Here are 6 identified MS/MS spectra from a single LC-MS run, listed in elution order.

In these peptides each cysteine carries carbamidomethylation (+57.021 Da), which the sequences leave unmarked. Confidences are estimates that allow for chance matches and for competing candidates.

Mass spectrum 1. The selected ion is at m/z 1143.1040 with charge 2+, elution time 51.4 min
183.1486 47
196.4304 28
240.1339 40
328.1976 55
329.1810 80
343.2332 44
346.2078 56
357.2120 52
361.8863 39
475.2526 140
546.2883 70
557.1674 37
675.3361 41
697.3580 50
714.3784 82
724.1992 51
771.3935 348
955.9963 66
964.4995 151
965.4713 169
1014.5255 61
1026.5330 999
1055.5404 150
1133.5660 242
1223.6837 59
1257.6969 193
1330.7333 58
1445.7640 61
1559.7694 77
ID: EKVGPLTNDFKGQVGPAAEQAK with an M+1 precursor (prob. 0.90)
Share of listed intensity explained: 43%; Order not fixed by the main ion series: E1-V3, G4-T7, F10-K11, G12-V14, P16-A17, Q20-K22
Identified fragments:
183.1486 47 unknown
196.4304 28 unknown
240.1339 40 b2-H2O
328.1976 55 y3-H2O
329.1810 80 y3-NH3
343.2332 44 unknown
346.2078 56 y3
357.2120 52 b3
361.8863 39 unknown
475.2526 140 y4
546.2883 70 y5
557.1674 37 unknown
675.3361 41 unknown
697.3580 50 y7-NH3
714.3784 82 y7
724.1992 51 unknown
771.3935 348 y8
955.9963 66 y19-NH3²⁺
964.4995 151 y19²⁺
965.4713 169 unknown
1014.5255 61 unknown
1026.5330 999 unknown
1055.5404 150 y11
1133.5660 242 unknown
1223.6837 59 unknown
1257.6969 193 unknown
1330.7333 58 y13
1445.7640 61 y14
1559.7694 77 y15

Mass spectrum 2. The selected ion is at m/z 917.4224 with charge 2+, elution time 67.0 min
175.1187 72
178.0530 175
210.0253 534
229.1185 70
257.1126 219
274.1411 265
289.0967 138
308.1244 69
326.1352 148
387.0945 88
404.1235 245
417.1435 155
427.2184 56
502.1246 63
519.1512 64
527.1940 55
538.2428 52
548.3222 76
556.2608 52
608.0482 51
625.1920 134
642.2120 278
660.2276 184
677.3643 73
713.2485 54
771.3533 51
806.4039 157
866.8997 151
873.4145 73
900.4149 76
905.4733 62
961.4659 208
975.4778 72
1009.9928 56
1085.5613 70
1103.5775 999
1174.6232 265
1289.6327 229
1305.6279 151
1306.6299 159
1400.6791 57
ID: [+27.9949]-IDCQDAPTVEECIKK (prob. 0.85)
Share of listed intensity explained: 53%; Order not fixed by the main ion series: I1-D2, P7-T8, C12-K15
Identified fragments:
175.1187 72 unknown
178.0530 175 unknown
210.0253 534 unknown
229.1185 70 a2
257.1126 219 b2
274.1411 265 unknown
289.0967 138 internal CQ
308.1244 69 unknown
326.1352 148 unknown
387.0945 88 unknown
404.1235 245 internal DCQ
417.1435 155 b3
427.2184 56 internal PTVE
502.1246 63 unknown
519.1512 64 internal DCQD
527.1940 55 b4-H2O
538.2428 52 unknown
548.3222 76 y4
556.2608 52 internal PTVEE
608.0482 51 unknown
625.1920 134 unknown
642.2120 278 b5-H2O
660.2276 184 b5
677.3643 73 y5
713.2485 54 b6-H2O
771.3533 51 unknown
806.4039 157 y6
866.8997 151 unknown
873.4145 73 unknown
900.4149 76 unknown
905.4733 62 y7
961.4659 208 unknown
975.4778 72 unknown
1009.9928 56 unknown
1085.5613 70 y9-H2O
1103.5775 999 y9
1174.6232 265 unknown
1289.6327 229 y11
1305.6279 151 unknown
1306.6299 159 unknown
1400.6791 57 y12-NH3

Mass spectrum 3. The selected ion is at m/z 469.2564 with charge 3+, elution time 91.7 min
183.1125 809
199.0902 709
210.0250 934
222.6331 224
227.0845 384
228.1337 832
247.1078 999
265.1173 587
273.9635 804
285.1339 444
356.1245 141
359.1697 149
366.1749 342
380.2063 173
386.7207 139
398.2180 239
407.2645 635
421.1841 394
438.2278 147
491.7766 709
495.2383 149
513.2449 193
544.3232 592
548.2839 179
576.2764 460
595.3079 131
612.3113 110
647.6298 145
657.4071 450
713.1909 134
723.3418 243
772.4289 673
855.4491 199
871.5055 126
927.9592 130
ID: EYIQVDLHFLK with an M+1 precursor (prob. 0.99)
Share of listed intensity explained: 29%; Order not fixed by the main ion series: E1-Q4, F9-K11
Identified fragments:
183.1125 809 unknown
199.0902 709 unknown
210.0250 934 unknown
222.6331 224 unknown
227.0845 384 unknown
228.1337 832 unknown
247.1078 999 unknown
265.1173 587 a2
273.9635 804 unknown
285.1339 444 unknown
356.1245 141 unknown
359.1697 149 unknown
366.1749 342 internal DLH
380.2063 173 unknown
386.7207 139 y6²⁺
398.2180 239 internal LHF
407.2645 635 y3
421.1841 394 unknown
438.2278 147 unknown
491.7766 709 unknown
495.2383 149 unknown
513.2449 193 internal DLHF
544.3232 592 y4
548.2839 179 unknown
576.2764 460 unknown
595.3079 131 unknown
612.3113 110 unknown
647.6298 145 unknown
657.4071 450 y5
713.1909 134 unknown
723.3418 243 unknown
772.4289 673 y6
855.4491 199 unknown
871.5055 126 y7
927.9592 130 unknown

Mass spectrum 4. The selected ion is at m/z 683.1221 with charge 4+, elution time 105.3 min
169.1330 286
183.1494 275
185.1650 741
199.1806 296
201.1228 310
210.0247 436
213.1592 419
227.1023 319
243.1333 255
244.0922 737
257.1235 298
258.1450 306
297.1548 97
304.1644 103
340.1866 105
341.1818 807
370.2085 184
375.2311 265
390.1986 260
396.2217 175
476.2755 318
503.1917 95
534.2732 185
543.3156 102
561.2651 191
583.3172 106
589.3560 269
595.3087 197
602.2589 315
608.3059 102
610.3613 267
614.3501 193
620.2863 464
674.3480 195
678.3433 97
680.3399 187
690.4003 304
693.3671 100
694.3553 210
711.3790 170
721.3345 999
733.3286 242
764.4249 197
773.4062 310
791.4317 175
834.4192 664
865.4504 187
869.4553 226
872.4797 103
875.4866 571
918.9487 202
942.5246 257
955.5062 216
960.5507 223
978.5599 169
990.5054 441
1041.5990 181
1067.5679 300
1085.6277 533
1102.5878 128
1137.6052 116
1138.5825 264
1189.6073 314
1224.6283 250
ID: DQMQVVAGSLTLGKDVPIGQTITVEK with an M+2 precursor (prob. 0.90)
Share of listed intensity explained: 26%; Order not fixed by the main ion series: D1-Q2, M3-Q4, V6-A7, G8-V16, P17-I18, V24-K26
Identified fragments:
169.1330 286 unknown
183.1494 275 unknown
185.1650 741 unknown
199.1806 296 unknown
201.1228 310 unknown
210.0247 436 unknown
213.1592 419 unknown
227.1023 319 unknown
243.1333 255 unknown
244.0922 737 b2
257.1235 298 unknown
258.1450 306 y2-H2O
297.1548 97 unknown
304.1644 103 unknown
340.1866 105 unknown
341.1818 807 unknown
370.2085 184 unknown
375.2311 265 y3
390.1986 260 unknown
396.2217 175 internal PIGQ
476.2755 318 y4
503.1917 95 b4
534.2732 185 unknown
543.3156 102 y10²⁺
561.2651 191 unknown
583.3172 106 unknown
589.3560 269 y5
595.3087 197 unknown
602.2589 315 b5
608.3059 102 unknown
610.3613 267 internal PIGQTI
614.3501 193 unknown
620.2863 464 unknown
674.3480 195 unknown
678.3433 97 unknown
680.3399 187 unknown
690.4003 304 y6
693.3671 100 unknown
694.3553 210 unknown
711.3790 170 unknown
721.3345 999 unknown
733.3286 242 unknown
764.4249 197 unknown
773.4062 310 unknown
791.4317 175 unknown
834.4192 664 unknown
865.4504 187 unknown
869.4553 226 unknown
872.4797 103 unknown
875.4866 571 y8
918.9487 202 unknown
942.5246 257 unknown
955.5062 216 b19²⁺
960.5507 223 unknown
978.5599 169 y19²⁺
990.5054 441 unknown
1041.5990 181 unknown
1067.5679 300 unknown
1085.6277 533 y10
1102.5878 128 unknown
1137.6052 116 unknown
1138.5825 264 unknown
1189.6073 314 unknown
1224.6283 250 unknown

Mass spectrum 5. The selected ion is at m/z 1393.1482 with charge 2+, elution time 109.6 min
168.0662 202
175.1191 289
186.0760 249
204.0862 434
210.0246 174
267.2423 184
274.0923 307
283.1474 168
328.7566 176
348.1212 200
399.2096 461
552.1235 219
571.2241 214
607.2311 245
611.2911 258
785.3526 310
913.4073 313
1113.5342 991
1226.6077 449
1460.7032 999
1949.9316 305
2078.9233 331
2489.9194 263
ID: TMDSTAVEGDAFVYALSLQSSPDSHR with an M+1 precursor (prob. 0.90)
Share of listed intensity explained: 62%; Order not fixed by the main ion series: T1-D3, S4-A6, V7-E8, G9-V13, Y14-A15, S17-L18, P22-D23, S24-H25
Identified fragments:
168.0662 202 unknown
175.1191 289 y1
186.0760 249 unknown
204.0862 434 unknown
210.0246 174 unknown
267.2423 184 unknown
274.0923 307 unknown
283.1474 168 unknown
328.7566 176 unknown
348.1212 200 b3
399.2096 461 y3
552.1235 219 unknown
571.2241 214 unknown
607.2311 245 b6
611.2911 258 y5
785.3526 310 y7
913.4073 313 y8
1113.5342 991 y10
1226.6077 449 y11
1460.7032 999 y13
1949.9316 305 y18
2078.9233 331 unknown
2489.9194 263 unknown

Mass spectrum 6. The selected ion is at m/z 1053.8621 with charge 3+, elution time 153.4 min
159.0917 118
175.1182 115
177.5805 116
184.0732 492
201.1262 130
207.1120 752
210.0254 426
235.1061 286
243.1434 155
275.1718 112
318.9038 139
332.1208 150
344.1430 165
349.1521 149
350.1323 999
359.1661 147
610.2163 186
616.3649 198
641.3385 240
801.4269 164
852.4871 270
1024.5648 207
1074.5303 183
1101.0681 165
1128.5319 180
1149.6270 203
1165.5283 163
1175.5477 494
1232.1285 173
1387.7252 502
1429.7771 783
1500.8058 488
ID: SFDYNAYVDEVNKIIAEYTAHVNELIK with an M+1 precursor (prob. 0.85)
Share of listed intensity explained: 52%; Order not fixed by the main ion series: S1-F2, Y4-Y7, V8-I14, A16-Y18, T19-A20, H21-V22, N23-K27
Identified fragments:
159.0917 118 unknown
175.1182 115 unknown
177.5805 116 unknown
184.0732 492 unknown
201.1262 130 unknown
207.1120 752 a2
210.0254 426 unknown
235.1061 286 b2
243.1434 155 internal NK
275.1718 112 unknown
318.9038 139 unknown
332.1208 150 b3-H2O
344.1430 165 internal VDE
349.1521 149 internal YNA
350.1323 999 b3
359.1661 147 unknown
610.2163 186 b5-NH3
616.3649 198 y5
641.3385 240 unknown
801.4269 164 unknown
852.4871 270 y7
1024.5648 207 y9
1074.5303 183 unknown
1101.0681 165 unknown
1128.5319 180 unknown
1149.6270 203 y20²⁺
1165.5283 163 unknown
1175.5477 494 unknown
1232.1285 173 unknown
1387.7252 502 y12
1429.7771 783 unknown
1500.8058 488 y13

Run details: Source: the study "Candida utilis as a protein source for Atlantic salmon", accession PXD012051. The specimen is from Salmo salar. Sample details: material: blood plasma. Protease used: trypsin. Instrument of acquisition: Q Exactive.